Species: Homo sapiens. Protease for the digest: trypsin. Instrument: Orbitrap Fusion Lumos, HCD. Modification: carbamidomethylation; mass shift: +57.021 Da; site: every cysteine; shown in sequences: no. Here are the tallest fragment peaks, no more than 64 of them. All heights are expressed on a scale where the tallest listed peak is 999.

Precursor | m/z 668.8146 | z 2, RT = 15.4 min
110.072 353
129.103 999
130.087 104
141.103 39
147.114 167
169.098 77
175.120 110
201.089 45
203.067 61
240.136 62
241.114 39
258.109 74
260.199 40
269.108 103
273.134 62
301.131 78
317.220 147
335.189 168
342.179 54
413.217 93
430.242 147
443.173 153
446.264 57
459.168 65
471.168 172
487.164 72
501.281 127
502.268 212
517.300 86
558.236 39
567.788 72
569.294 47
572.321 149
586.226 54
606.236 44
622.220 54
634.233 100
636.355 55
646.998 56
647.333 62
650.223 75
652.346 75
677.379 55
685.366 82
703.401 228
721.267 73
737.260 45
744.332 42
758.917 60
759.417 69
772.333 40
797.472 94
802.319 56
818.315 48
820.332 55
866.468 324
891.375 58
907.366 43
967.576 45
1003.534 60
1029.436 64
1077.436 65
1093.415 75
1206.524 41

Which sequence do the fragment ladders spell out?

Precursor m/z = 668.8146, charge = 2+, neutral mass = 1335.615 Da.

The y series goes from the C-terminus, and its starting value is water plus a proton (19.018):
y1 147.114: +128.096 = K
y2 260.199: +113.085 = L/I
y3 317.220: +57.021 = G
y4 446.264: +129.044 = E
y5 517.300: +71.036 = A
y7 703.401: +186.101 = tentatively S + V, order unknown
y8 866.468: +163.067 = Y
y9 1003.534: +137.066 = H
MH+ - last y ion: 333.09 = a gap, left open

The b ions, taken from the N-terminus, build up from a proton (1.007):
b2 203.067: +202.060 = tentatively A + M, or D + S, order unknown
b4 471.168: +268.101 = tentatively H + M, order unknown
b5 634.233: +163.065 = Y
b6 721.267: +87.034 = S
b7 820.332: +99.065 = V
b8 891.375: +71.043 = A
b? 1077.436: +186.061 = tentatively W, or A + D, or E + G, order unknown
Remaining mass between the last b ion and MH+ - H2O: 241.18 = tentatively K + L/I, order unknown

Given the precursor mass, the b ion at 203.067 and the y ion at 1003.534 break bonds that are 131.03 apart: M

Putting the steps together: [202.060]MHYSVAEGLK. This is not a full sequence. L stands for leucine or isoleucine, which have the same mass.

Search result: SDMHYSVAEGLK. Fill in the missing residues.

202.060 = SD (calculated 202.059)
Its calculated mass is 1335.613 Da, and the precursor gives 1335.615.

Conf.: 99%
Peak identities: {"H immonium": 110.072, "y1-H2O": 129.103, "y1-NH3": 130.087, "y1": 147.114, "b2": 203.067, "int(AEG)": 258.109, "y2": 260.199, "y3": 317.220, "a4": 443.173, "y4": 446.264, "b4": 471.168, "y9++": 502.268, "y5": 517.300, "y10++": 567.788, "a5": 606.236, "b5": 634.233, "y7": 703.401, "b6": 721.267, "b7-H2O": 802.319, "b7": 820.332, "y8": 866.468, "b8": 891.375, "y9": 1003.534, "b10": 1077.436}